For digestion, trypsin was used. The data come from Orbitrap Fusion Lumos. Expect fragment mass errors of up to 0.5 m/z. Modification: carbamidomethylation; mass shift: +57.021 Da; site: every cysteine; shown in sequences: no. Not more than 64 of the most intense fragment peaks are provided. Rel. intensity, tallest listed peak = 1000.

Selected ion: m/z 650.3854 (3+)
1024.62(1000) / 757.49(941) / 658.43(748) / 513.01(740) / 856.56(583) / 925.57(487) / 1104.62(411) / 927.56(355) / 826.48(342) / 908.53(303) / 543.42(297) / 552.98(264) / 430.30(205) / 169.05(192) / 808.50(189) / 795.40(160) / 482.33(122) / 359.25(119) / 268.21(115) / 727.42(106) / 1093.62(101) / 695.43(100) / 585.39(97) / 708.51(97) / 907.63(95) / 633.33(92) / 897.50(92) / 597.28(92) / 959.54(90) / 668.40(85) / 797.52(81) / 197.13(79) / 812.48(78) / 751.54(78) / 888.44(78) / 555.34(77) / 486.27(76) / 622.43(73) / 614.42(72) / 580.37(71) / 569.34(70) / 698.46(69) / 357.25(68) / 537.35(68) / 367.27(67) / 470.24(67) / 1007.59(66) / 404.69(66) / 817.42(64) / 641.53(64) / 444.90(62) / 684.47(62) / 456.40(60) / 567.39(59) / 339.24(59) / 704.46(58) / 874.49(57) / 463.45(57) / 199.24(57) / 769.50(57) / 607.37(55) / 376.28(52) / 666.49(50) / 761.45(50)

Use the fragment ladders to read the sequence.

Precursor (3+) at m/z 650.3854: neutral mass 1948.134 Da.

The y series goes from the C-terminus, and its starting value is water plus a proton (19.018):
y(n) 359.25: +340.23 = an open gap
y(n) 430.30: +71.05 = A
y(n) 543.42: +113.12 = L/I
y(n) 658.43: +115.01 = D
y(n) 757.49: +99.06 = V
y(n) 856.56: +99.07 = V
y(n) 927.56: +71.00 = A
y(n) 1024.62: +97.06 = P
From the final y ion to the full peptide (MH+): 924.52 = an open gap

b ions, from the N-terminus, starting at a proton (1.007):
b2 199.24: +198.23 = a gap consistent with P + T, or V + V
b(n) 555.34: +356.10 = an open gap
b(n) 668.40: +113.06 = L/I
b(n) 769.50: +101.10 = T
b(n) 826.48: +56.98 = G
b(n) 1093.62: +267.14 = an open gap

Across the two ladders, b 826.48 to the complement of y 1024.62: 99.05 = V

Combined: [198.23][356.10]LTGVPAVVDLA[340.23]. These steps give only the mass of each gap. Leu and Ile weigh the same, so both are written L.

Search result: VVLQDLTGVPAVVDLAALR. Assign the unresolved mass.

198.23 Da is VV, whose residues add up to 198.137.
356.10 Da is LQD, whose residues add up to 356.170.
340.23 Da is ALR, whose residues add up to 340.222.
The peptide's calculated mass is 1948.136 Da.

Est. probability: 0.99
Labelled peaks: y10 1024.62, y7 757.49, y6 658.43, y10(2+) 513.01, y8 856.56, b9 or y18(2+) 925.57, y9 927.56, b8 826.48, y5 543.42, y4 430.30, b8-H2O 808.50, y3 359.25, b11 1093.62, b9-H2O 907.63, b12(2+) 597.28, b6 668.40, b5 555.34, b5-H2O 537.35, y10-NH3 1007.59, b9(2+) 463.45, b2 199.24, b7 769.50